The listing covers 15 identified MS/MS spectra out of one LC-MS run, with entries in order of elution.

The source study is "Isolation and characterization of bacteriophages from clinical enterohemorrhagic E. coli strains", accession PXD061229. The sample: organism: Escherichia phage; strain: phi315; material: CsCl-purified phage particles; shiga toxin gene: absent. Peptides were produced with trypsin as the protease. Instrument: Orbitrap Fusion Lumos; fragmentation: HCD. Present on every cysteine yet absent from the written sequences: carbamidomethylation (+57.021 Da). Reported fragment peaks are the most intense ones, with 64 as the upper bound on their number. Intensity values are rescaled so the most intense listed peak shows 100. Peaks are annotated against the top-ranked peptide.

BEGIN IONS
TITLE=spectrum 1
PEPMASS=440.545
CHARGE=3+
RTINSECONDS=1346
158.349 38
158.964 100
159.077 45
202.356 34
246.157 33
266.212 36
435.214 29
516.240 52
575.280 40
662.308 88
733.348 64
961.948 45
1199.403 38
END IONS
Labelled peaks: 159.077 is b(2), 246.157 is y(2), 516.240 is b(6), 575.280 is y(5), 662.308 is y(6), 733.348 is y(7)
Match: ASATNAAASAEEAR [90%]
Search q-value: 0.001 | Residues whose order the peaks leave open: A1-S2, A3-A6, A10-E12, A13-R14

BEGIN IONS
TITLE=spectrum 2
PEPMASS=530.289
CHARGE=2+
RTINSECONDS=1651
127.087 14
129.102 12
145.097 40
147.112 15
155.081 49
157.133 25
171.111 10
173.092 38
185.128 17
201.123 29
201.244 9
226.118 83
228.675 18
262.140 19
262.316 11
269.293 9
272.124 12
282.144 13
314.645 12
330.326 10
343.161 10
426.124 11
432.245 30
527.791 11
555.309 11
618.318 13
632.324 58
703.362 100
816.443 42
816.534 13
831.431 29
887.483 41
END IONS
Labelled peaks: 129.102 is y(1)-H2O, 145.097 is a(2), 147.112 is y(1), 155.081 is b(2)-H2O, 157.133 is int(AL-CO), 171.111 is int(AV), 173.092 is b(2), 185.128 is int(AL), 226.118 is b(3)-H2O, 262.140 is y(2), 272.124 is int(AAE), 343.161 is int(AAEA), 432.245 is y(4), 632.324 is y(6), 703.362 is y(7), 816.443 is y(8), 887.483 is y(9)
Match: ATALAAEAVDK [99%]
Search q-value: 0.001 | Residues whose order the peaks leave open: A1-T2, A6-E7, A8-V9

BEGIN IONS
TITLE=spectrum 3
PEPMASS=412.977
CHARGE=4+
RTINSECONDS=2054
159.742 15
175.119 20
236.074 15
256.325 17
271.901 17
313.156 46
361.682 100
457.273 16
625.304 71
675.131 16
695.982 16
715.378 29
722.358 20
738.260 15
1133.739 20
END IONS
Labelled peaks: 175.119 is y(1), 313.156 is y(5)++, 361.682 is y(6)++, 625.304 is y(5), 715.378 is b(6), 722.358 is y(6)
Match: KIMINDVLPPTHDR [90%]
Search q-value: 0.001 | Residues whose order the peaks leave open: K1-D6, V7-L8, P10-D13

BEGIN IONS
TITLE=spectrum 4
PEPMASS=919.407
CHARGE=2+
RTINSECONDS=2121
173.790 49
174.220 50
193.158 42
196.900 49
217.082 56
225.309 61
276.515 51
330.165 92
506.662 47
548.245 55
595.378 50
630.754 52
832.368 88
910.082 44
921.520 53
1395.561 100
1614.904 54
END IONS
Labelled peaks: 217.082 is b(2), 330.165 is b(3), 832.368 is y(7), 1395.561 is y(12)
Match: TDLIVM[Oxidation]SDDPNDETEK [90%]
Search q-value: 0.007 | Residues whose order the peaks leave open: T1-D2, V5-D9, P10-K16

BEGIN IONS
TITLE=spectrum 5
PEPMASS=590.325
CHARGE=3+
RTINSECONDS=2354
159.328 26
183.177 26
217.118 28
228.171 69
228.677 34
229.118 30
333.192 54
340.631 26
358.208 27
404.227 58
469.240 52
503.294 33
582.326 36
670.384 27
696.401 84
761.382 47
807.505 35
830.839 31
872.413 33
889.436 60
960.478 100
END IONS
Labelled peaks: 228.171 is b(2), 229.118 is int(EV), 333.192 is y(2), 404.227 is y(3), 469.240 is int(PTAAQ), 503.294 is y(4), 582.326 is int(PTAAQI), 696.401 is b(7), 761.382 is y(6), 872.413 is y(7)-NH3, 889.436 is y(7), 960.478 is y(8)
Match: VKPTAAQIAQEEVAWK [99%]
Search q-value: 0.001 | Residues whose order the peaks leave open: V1-K2, P3-Q7, W15-K16

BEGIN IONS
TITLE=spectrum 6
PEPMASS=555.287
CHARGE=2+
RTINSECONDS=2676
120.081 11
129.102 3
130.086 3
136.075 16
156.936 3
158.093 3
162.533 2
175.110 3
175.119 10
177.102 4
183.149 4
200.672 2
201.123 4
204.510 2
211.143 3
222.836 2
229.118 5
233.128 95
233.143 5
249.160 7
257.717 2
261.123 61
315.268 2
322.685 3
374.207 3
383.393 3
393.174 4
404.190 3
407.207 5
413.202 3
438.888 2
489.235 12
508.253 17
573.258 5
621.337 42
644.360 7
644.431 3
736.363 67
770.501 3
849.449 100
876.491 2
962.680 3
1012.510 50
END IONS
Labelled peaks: 136.075 is imm(Y), 158.093 is y(1)-NH3, 175.119 is y(1), 201.123 is int(ID-CO), 229.118 is int(ID), 233.128 is a(2), 261.123 is b(2), 374.207 is b(3), 407.207 is y(3), 489.235 is b(4), 508.253 is y(4), 621.337 is y(5), 736.363 is y(6), 849.449 is y(7), 1012.510 is y(8)
Match: PYIDITTMR [99%]
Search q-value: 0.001 | Residues whose order the peaks leave open: T7-M8

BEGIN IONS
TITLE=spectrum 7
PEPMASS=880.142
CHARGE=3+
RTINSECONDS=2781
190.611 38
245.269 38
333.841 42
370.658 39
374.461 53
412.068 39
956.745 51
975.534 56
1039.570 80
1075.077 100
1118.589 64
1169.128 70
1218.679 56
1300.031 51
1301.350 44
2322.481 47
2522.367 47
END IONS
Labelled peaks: 975.534 is y(17)++, 1039.570 is y(18)++, 1075.077 is y(19)++, 1118.589 is y(20)++, 1169.128 is y(21)++, 1218.679 is y(22)++
Match: TTVTSAQANKLYQVALFTAANRNR [90%]
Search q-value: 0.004 | Residues whose order the peaks leave open: A8-R24

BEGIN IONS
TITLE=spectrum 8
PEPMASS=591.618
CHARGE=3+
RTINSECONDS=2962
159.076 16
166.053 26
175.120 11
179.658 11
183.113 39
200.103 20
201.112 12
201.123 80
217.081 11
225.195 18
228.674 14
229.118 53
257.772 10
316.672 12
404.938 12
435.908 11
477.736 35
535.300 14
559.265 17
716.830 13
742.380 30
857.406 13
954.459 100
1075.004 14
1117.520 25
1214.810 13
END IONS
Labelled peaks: 175.120 is y(1), 200.103 is int(AQ), 201.123 is a(2), 229.118 is b(2), 477.736 is y(7)++, 559.265 is y(8)++, 742.380 is y(5), 857.406 is y(6), 954.459 is y(7), 1117.520 is y(8)
Match: EVLDAQYPDWHMLR [90%]
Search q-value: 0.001 | Residues whose order the peaks leave open: E1-V2, L3-Q6, W10-L13

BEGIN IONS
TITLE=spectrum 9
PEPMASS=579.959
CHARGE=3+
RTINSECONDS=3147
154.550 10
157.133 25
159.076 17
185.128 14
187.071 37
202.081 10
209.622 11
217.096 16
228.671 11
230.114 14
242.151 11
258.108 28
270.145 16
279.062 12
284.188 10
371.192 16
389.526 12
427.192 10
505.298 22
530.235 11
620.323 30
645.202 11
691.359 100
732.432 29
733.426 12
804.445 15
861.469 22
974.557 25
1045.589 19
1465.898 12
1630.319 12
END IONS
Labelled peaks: 157.133 is int(AL-CO), 159.076 is a(2), 185.128 is int(AL), 187.071 is b(2), 202.081 is int(NS), 230.114 is a(3), 242.151 is int(LQ), 258.108 is b(3), 371.192 is b(4), 505.298 is y(5), 620.323 is y(6), 691.359 is y(7), 804.445 is y(8)
Match: ADALQSFNSLADSSLAK [90%]
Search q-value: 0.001 | Residues whose order the peaks leave open: A1-D2, Q5-S9, S13-K17

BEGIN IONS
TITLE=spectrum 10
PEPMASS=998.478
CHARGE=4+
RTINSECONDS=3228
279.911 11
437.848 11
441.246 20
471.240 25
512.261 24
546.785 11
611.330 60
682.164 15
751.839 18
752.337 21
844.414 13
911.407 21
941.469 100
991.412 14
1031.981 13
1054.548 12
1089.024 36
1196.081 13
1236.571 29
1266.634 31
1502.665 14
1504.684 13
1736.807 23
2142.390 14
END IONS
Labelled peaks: 441.246 is int(PTNK), 471.240 is y(9)++, 512.261 is b(4), 611.330 is b(5), 751.839 is b(13)++, 752.337 is b(13)++ M+1, 844.414 is y(8), 941.469 is y(9), 1031.981 is y(19)-NH3++, 1054.548 is y(10), 1089.024 is y(20)++, 1266.634 is y(12), 1502.665 is b(13), 1736.807 is y(16)
Match: NIHFVPFMTDENGVNVPTNKPEEDPDIPGIGYYGSK [90%]
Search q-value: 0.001 | Residues whose order the peaks leave open: N1-F4, P6-G13, V14-V16, P17-K20, P21-D24, P25-D26, G29-K36

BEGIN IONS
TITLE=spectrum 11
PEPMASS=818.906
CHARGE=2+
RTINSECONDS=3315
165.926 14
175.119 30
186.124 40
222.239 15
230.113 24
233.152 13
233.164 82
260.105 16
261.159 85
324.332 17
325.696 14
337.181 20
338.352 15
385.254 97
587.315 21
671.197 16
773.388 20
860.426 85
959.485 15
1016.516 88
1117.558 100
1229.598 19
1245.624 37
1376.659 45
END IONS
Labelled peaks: 175.119 is y(1), 230.113 is int(QT), 233.164 is a(2), 260.105 is int(MQ), 261.159 is b(2), 385.254 is y(3), 587.315 is y(5), 773.388 is y(6), 860.426 is y(7), 959.485 is y(8), 1016.516 is y(9), 1117.558 is y(10), 1245.624 is y(11), 1376.659 is y(12)
Match: LFMQTGVSWSDPLR [90%]
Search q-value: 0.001 | Residues whose order the peaks leave open: L1-F2, S10-D11, P12-L13

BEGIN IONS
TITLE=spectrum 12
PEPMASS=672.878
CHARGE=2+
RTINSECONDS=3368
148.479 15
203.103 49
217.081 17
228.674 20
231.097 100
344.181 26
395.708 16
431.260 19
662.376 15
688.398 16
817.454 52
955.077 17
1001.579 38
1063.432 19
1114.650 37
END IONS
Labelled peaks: 203.103 is a(2), 231.097 is b(2), 344.181 is b(3), 431.260 is y(4), 817.454 is y(7), 1001.579 is y(9), 1114.650 is y(10)
Match: TEIAISWINGLK [90%]
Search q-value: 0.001 | Residues whose order the peaks leave open: T1-E2, A4-I5, S6-I8, N9-K12

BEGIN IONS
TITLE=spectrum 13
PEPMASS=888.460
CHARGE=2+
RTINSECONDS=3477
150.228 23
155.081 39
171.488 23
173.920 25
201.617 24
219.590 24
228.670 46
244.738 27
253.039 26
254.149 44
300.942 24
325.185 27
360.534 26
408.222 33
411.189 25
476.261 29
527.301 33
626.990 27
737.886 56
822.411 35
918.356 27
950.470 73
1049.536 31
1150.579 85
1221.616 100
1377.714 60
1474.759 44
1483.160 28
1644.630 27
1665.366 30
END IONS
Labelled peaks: 155.081 is int(PG), 254.149 is int(PGV), 325.185 is int(GLPG), 737.886 is y(15)++, 822.411 is y(8), 950.470 is y(9), 1049.536 is y(10), 1150.579 is y(11), 1221.616 is y(12), 1377.714 is y(14), 1474.759 is y(15)
Match: MGLPGVATVQDIFAGGSR [90%]
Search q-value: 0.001 | Residues whose order the peaks leave open: M1-L3, G5-V6, D11-R18

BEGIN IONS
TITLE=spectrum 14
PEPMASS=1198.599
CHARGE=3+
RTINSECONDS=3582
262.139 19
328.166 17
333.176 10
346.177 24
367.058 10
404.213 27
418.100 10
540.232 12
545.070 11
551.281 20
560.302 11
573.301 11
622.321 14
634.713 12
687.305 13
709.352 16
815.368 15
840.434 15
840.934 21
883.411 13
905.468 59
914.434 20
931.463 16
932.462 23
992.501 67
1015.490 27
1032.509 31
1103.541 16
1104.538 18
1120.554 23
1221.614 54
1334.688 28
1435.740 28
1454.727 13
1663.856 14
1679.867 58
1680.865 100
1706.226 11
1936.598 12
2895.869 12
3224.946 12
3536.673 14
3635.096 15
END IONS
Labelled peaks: 262.139 is y(2), 333.176 is y(3), 346.177 is y(7)-H2O++, 404.213 is y(4), 551.281 is y(5), 573.301 is int(PVSAFA), 622.321 is y(6), 687.305 is b(7)-NH3, 709.352 is y(7), 815.368 is b(8)-NH3, 840.434 is y(16)++, 840.934 is y(16)++ M+1, 905.468 is y(9), 914.434 is b(9)-NH3, 931.463 is b(9), 992.501 is y(10), 1015.490 is b(10)-NH3, 1032.509 is b(10), 1103.541 is y(11)-NH3, 1104.538 is y(11)-NH3 M+1, 1120.554 is y(11), 1221.614 is y(12), 1334.688 is y(13), 1435.740 is y(14), 1679.867 is y(16), 1680.865 is y(16) M+1
Match: FAGNNSLQVTPVIDGQDGTPFTLTQSPVSAFAADK [90%]
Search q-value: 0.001 | Residues whose order the peaks leave open: F1-V9, P11-T19, P20-F21, P27-V28, D34-K35

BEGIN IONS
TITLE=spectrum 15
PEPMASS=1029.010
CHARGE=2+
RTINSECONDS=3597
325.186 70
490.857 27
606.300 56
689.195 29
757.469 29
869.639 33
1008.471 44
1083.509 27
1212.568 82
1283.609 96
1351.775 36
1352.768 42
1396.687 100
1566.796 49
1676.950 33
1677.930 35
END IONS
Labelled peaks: 606.300 is y(5), 1008.471 is y(9), 1212.568 is y(11), 1283.609 is y(12), 1396.687 is y(13), 1566.796 is y(15)
Match: SGFAQGLLAGFSTVDQAMTR [90%]
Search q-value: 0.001 | Residues whose order the peaks leave open: S1-Q5, G6-L7, G10-F11, S12-D15, Q16-R20